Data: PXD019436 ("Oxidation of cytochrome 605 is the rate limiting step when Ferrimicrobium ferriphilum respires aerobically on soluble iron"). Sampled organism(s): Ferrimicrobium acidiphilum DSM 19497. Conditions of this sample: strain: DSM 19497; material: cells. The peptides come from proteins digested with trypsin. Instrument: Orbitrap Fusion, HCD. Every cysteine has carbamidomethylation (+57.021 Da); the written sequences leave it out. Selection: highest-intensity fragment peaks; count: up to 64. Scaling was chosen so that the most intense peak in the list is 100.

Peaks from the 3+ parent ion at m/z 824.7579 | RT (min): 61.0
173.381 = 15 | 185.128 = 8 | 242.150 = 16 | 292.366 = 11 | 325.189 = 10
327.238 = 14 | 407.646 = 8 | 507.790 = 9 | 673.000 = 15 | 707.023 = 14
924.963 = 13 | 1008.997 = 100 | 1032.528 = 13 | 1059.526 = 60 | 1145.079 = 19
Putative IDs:
1. LAGITPAGVICEVVTEDKQNMAR (tentative, 60%)
Ions assigned: 185.13 b2, 242.15 b3, 325.19 int(PAGV), 924.96 y16++, 1009.00 y18++, 1059.53 y19++